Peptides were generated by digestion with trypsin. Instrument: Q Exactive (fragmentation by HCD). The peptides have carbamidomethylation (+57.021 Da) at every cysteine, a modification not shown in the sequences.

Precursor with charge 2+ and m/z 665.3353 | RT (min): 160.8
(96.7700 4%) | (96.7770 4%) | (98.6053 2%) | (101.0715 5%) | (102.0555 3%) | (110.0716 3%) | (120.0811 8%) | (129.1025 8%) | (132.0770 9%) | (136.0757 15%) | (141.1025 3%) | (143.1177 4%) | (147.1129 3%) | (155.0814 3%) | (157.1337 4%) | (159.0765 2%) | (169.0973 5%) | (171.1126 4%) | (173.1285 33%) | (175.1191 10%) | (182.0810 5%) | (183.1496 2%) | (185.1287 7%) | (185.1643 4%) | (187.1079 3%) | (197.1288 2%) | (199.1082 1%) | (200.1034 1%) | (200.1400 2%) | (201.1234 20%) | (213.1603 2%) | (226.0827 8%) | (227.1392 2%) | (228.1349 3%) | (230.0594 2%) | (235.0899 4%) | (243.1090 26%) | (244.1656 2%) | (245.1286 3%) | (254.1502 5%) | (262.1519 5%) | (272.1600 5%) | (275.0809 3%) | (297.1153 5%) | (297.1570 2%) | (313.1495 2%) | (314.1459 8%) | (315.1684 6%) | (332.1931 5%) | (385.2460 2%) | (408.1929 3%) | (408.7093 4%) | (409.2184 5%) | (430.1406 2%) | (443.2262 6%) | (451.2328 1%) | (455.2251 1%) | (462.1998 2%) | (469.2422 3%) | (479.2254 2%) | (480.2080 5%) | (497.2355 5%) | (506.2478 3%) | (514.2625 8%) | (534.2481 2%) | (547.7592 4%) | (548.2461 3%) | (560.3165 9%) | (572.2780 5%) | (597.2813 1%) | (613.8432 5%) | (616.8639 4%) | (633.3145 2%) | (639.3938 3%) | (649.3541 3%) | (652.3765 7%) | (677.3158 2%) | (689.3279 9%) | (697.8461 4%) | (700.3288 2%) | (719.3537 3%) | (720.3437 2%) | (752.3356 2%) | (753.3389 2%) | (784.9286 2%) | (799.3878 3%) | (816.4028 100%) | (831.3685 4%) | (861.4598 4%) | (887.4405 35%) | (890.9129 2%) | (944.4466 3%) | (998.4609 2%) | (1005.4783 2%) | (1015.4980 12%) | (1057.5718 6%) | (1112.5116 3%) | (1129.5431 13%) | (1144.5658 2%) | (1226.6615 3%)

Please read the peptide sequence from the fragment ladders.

Since the precursor at m/z 665.3353 has charge 2+, its neutral mass is 1328.656 Da.

Stepping through the y ions from the C-terminus, beginning from water plus a proton (19.018):
y1 175.1191: +156.1013 = R
y2 262.1519: +87.0328 = S
y3 409.2184: +147.0665 = F
y4 572.2780: +163.0596 = Y
y5 719.3537: +147.0757 = F
y6 816.4028: +97.0491 = P
y7 887.4405: +71.0377 = A
y8 1015.4980: +128.0575 = Q
y9 1129.5431: +114.0451 = N
Interval from the last y ion to the full peptide (MH+): 200.12 = a gap consistent with L/I + S, or T + V

b ladder as read from the N-terminus, with a proton (1.007) as the base:
b2 201.1234: +200.1161 = a gap consistent with L/I + S, or T + V
b3 315.1684: +114.0450 = N
b4 443.2262: +128.0578 = Q
b5 514.2625: +71.0363 = A

These steps get as far as <200.1161>NQAPFYFSR, leaving the gaps open.

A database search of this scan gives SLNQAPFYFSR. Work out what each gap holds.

SL weighs 200.116, for the gap of 200.1161.
Whole peptide: calculated 1328.651 Da, measured 1328.656.

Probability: 99%
Peak annotations:
- 816.40: y6+
- 887.44: y7+
- 173.13: a2+
- 243.11: NQ internal
- 201.12: b2+
- 136.08: Y immonium
- 1129.54: y9+
- 1015.50: y8+
- 175.12: y1+
- 314.15: NQA internal
- 514.26: b5+
- 120.08: F immonium
- 443.23: b4+
- 315.17: b3+
- 169.10: AP internal
- 572.28: y4+
- 497.24: b5-NH3+
- 409.22: y3+
- 101.07: Q immonium
- 262.15: y2+
- 408.71: y6++
- 228.13: LN internal
- 1112.51: y9-NH3+
- 719.35: y5+
- 799.39: y6-NH3+
- 141.10: AP-CO internal
- 245.13: y2-NH3+
- 408.19: PFY internal
- 297.16: b3-H2O+
- 200.14: LN-CO internal
- 998.46: y8-NH3+
- 479.23: APFY internal
- 200.10: QA internal